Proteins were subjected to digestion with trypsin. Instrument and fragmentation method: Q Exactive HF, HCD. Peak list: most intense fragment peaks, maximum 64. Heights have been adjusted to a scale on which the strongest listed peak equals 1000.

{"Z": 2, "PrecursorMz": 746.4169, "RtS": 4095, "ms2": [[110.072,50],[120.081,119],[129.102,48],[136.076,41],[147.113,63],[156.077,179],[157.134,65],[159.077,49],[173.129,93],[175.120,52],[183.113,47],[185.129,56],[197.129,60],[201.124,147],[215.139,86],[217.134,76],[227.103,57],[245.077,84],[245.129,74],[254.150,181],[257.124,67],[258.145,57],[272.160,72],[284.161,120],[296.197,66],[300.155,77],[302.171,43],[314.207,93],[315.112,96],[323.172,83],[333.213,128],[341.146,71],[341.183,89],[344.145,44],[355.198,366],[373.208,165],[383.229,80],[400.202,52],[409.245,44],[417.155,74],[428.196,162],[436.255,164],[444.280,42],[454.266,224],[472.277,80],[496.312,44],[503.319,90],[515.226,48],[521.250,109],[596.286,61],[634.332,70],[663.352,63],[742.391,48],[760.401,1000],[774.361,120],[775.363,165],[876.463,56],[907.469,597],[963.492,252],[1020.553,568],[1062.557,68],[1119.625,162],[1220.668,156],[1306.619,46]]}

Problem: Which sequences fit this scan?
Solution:
- ASITVLFPC[Carbamidomethyl]GISVK: high

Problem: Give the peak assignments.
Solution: 760.401: y7; 907.469: y8; 1020.553: y9; 355.198: b4-H2O; 454.266: b5-H2O; 254.150: b3-H2O; 373.208: b4; 428.196: int PC[Carbamidomethyl]GI; 1119.625: y10; 1220.668: y11; 201.124: int SI; 333.213: y3; 284.161: int SIT-H2O; 120.081: immonium F; 315.112: int PC[Carbamidomethyl]G; 173.129: int SI-CO; 314.207: int ITV; 503.319: y5; 215.139: int IT; 472.277: b5; 217.134: int FP-CO; 245.129: int FP; 272.160: b3; 296.197: int ITV-H2O; 663.352: y6; 147.113: y1; 197.129: int IT-H2O; 258.145: int GIS; 159.077: b2; 515.226: int PC[Carbamidomethyl]GIS; 129.102: y1-H2O; 742.391: y7-H2O; 183.113: int SI-H2O; 302.171: int SIT; 444.280: a5